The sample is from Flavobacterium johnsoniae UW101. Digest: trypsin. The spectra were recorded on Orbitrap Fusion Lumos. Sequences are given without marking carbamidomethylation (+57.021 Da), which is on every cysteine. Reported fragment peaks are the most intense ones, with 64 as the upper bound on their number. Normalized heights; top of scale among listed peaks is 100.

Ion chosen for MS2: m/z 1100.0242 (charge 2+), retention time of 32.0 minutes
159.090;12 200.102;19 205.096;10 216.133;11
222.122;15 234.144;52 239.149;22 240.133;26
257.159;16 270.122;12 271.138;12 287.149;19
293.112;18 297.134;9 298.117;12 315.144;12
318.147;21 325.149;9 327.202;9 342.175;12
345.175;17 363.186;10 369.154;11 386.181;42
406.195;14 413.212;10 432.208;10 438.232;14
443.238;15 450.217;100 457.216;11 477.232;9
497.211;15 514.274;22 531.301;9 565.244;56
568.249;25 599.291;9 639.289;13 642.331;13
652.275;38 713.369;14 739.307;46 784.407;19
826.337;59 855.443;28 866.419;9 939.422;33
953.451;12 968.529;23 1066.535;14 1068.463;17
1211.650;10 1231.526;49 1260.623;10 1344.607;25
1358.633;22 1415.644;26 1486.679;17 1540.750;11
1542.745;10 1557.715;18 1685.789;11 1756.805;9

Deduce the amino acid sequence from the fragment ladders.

The precursor, m/z 1100.0242 with charge state 2+, has neutral mass 2198.034 Da.

y ions, from the C-terminus, starting at water plus a proton (19.018):
y2 234.144: +215.126 = perhaps K + S (order unknown)
y3 363.186: +129.042 = E
y4 450.217: +87.031 = S
y5 565.244: +115.027 = perhaps D
y6 652.275: +87.031 = S
y7 739.307: +87.032 = S
y8 826.337: +87.030 = S
y9 939.422: +113.085 = L/I
y10 1068.463: +129.041 = E
y11 1231.526: +163.063 = Y
y12 1344.607: +113.081 = L/I
y13 1415.644: +71.037 = A
y14 1486.679: +71.035 = A
y15 1557.715: +71.036 = A
y16 1685.789: +128.074 = Q
The last y ion falls 513.25 short of MH+, which corresponds to an unassigned stretch

Series: b; read from: N-terminus; start: a proton (1.007):
b2 257.159: +256.152 = perhaps K + Q (order unknown)
b3 443.238: +186.079 = W
b4 514.274: +71.036 = A
b5 642.331: +128.057 = Q
b6 713.369: +71.038 = A
b7 784.407: +71.038 = A
b8 855.443: +71.036 = A
b9 968.529: +113.086 = L/I
b11 1260.623: +292.094 = perhaps E + Y (order unknown)

Result: [256.152]WAQAAALYELSSS[115.027]SE[215.126], incomplete where a mass is shown. Any L could be I.

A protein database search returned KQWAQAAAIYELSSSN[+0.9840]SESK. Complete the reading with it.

KQ weighs 256.154, for the gap of 256.152.
N[+0.9840] weighs 115.027, for the gap of 115.027.
SK weighs 215.127, for the gap of 215.126.
Its calculated mass is 2198.049 Da, and the precursor gives 2198.034.

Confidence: high
Fragment matches:
y4	450.217
y8	826.337
y5	565.244
y2	234.144
y11	1231.526
y7	739.307
internal QWA	386.181
y6	652.275
y9	939.422
b8	855.443
b2-NH3	240.133
y13	1415.644
y12	1344.607
b9	968.529
b2-H2O	239.149
b4	514.274
internal QW-CO	287.149
internal AQ	200.102
b7	784.407
y15	1557.715
internal YE	293.112
y3-H2O	345.175
y14	1486.679
y10	1068.463
b2	257.159
b3	443.238
internal IYE	406.195
b6	713.369
b5	642.331
internal QW	315.144
internal AQAA	342.175
Imm-W	159.090
internal AQA	271.138
internal WAQA	457.216
y16	1685.789
y2-H2O	216.133
y3	363.186
b11	1260.623
y4-H2O	432.208
b16-H2O++	866.419
internal AAAI	327.202
internal AIYE	477.232
y17	1756.805